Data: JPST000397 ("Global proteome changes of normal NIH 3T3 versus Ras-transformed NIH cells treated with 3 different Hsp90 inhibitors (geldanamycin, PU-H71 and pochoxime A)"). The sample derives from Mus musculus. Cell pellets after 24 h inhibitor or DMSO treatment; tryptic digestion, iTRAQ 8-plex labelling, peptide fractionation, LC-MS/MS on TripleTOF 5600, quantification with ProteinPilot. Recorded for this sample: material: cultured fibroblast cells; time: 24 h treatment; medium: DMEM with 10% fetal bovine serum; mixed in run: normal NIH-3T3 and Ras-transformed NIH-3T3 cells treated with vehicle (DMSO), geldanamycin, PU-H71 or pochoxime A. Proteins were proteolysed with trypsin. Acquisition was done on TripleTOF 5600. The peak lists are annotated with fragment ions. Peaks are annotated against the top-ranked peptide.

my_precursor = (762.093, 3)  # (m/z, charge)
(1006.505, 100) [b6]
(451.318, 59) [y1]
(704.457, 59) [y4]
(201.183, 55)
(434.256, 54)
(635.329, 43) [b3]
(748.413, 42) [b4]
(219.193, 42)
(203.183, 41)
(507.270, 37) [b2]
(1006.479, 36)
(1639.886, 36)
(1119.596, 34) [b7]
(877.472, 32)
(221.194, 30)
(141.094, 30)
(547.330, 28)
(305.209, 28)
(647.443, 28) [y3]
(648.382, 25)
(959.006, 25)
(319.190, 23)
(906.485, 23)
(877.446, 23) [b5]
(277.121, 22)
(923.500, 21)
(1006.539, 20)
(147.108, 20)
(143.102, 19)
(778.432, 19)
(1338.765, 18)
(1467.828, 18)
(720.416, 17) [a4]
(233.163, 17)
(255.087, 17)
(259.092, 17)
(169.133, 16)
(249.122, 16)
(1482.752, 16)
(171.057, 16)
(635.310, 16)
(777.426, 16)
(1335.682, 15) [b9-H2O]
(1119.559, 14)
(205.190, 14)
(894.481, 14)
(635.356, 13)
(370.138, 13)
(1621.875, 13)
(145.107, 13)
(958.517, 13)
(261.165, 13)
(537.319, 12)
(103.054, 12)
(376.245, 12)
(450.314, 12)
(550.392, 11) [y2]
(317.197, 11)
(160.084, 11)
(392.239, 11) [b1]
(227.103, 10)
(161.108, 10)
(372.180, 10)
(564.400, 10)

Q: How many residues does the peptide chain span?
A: Residue count: 15.

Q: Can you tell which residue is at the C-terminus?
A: Lysine [K].

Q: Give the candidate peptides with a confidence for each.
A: [+304.2054]-SDQLEELFSQVGPVK[+304.2054]
Estimated probability: 99%
Competing matches: nothing close

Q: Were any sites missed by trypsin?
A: No.

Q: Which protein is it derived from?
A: RNA-binding protein 28 (Rbm28, Q8CGC6), residues 17 to 31.

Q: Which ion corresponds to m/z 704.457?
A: The m/z 704.457 peak is y4, meaning the last 4 residues (GPVK), charge 1+.